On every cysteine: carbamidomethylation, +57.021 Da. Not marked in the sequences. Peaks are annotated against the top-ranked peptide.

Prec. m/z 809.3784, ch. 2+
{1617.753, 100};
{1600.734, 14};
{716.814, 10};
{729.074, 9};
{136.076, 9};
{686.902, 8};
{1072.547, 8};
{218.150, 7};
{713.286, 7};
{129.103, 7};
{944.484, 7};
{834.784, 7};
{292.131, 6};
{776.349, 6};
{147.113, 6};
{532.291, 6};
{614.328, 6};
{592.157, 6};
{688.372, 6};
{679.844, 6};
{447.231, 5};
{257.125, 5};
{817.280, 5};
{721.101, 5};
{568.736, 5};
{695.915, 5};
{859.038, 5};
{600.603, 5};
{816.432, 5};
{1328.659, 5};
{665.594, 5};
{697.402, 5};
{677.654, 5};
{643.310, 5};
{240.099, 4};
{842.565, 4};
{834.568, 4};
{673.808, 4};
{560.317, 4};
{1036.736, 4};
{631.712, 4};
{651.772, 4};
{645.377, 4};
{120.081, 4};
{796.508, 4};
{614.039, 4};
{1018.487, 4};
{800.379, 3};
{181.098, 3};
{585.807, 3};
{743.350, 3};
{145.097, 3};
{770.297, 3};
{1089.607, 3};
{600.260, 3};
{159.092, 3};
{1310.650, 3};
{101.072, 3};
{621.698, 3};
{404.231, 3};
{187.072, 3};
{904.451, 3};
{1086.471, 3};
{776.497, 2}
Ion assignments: 147.113 [y1], 218.150 [y2], 404.231 [y3], 532.291 [y4], 904.451 [y7], 1018.487 [y8], 600.260 [b5], 1086.471 [b9], 129.103 [a1], 800.379 [parent-H2O 2+], 1617.753 [parent], 101.072 [Q immonium], 159.092 [W immonium]
Best match: K[+27.9949]GEEQNEKDQWAK (confidence 0.25)

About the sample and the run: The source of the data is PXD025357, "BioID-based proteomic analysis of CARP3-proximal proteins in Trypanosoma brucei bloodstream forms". Sample: Trypanosoma brucei. Digest: trypsin. The experiment used Q Exactive as its mass spectrometer. Processing: isotope clusters collapsed and converted to charge 1; other peaks left as measured.